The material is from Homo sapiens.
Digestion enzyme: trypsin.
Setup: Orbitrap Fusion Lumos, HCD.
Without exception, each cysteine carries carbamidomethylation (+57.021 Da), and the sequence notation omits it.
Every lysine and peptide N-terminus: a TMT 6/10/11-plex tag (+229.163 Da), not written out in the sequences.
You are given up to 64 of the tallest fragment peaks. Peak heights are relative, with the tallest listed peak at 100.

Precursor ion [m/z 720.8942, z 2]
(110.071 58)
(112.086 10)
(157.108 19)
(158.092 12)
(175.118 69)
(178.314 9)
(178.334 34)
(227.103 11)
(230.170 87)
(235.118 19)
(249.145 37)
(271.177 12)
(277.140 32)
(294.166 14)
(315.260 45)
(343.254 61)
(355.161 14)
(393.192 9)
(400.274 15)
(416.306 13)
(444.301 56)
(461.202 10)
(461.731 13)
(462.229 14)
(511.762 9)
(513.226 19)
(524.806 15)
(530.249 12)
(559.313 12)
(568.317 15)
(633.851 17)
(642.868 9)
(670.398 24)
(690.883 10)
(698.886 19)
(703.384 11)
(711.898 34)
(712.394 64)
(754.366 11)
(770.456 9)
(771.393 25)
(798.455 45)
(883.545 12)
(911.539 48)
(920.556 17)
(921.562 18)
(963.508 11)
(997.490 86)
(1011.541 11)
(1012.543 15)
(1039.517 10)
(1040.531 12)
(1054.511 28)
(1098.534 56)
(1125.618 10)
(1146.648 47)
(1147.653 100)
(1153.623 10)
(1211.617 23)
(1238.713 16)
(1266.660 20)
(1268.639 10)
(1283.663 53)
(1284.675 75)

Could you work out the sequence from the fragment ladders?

Neutral precursor mass: 1439.774 Da, from m/z 720.8942 at charge 2+.

For the y series, read from the C-terminus and start from water plus a proton (19.018):
y1 175.118: +156.100 = R
y3 393.192: +218.074 = tentatively A + M(+15.99), or M + S, order unknown
y4 530.249: +137.057 = H
y6 771.393: +241.144 = tentatively L/I + Q, order unknown
y8 997.490: +226.097 = tentatively E + P, order unknown
y9 1098.534: +101.044 = T
Taking the last y ion from MH+ leaves 342.25 = L/I with the terminal +229.16

From the N-terminus, the b series, with one proton (1.007) as its origin:
b1 343.254: +342.247 = L/I with the terminal +229.16
b2 444.301: +101.047 = T
b4 670.398: +226.097 = tentatively E + P, order unknown
b5 798.455: +128.057 = Q
b6 911.539: +113.084 = L/I
b 1266.660: +355.121 = a gap, left open
Subtracting water and the last b ion from MH+: 156.11 = R

From these steps alone: LT[226.097 Da]QLH[218.074 Da]R. Mass does not tell L from I, so L stands for either.

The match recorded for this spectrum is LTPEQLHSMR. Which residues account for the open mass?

Gap 226.097 -> PE (226.095)
Gap 218.074 -> SM (218.073)
Its calculated mass is 1439.776 Da, and the precursor gives 1439.774.

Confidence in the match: very high
Ion assignments: 175.118 (y_1) | 393.192 (y_3) | 530.249 (y_4) | 771.393 (y_6) | 997.490 (y_8) | 1098.534 (y_9) | 343.254 (b_1) | 444.301 (b_2) | 670.398 (b_4) | 798.455 (b_5) | 911.539 (b_6) | 524.806 (b_7(2+)) | 568.317 (b_8(2+)) | 1266.660 (b_9) | 157.108 (y_1-18) | 158.092 (y_1-17) | 513.226 (y_4-17) | 754.366 (y_6-17) | 559.313 (b_8-18(2+)) | 315.260 (a_1) | 416.306 (a_2) | 770.456 (a_5) | 883.545 (a_6) | 711.898 (prec-18(2+)) | 227.103 (int(PE)) | 355.161 (int(PEQ)) | 110.071 (imm H) | 112.086 (imm R-17) | 230.170 (whole tag)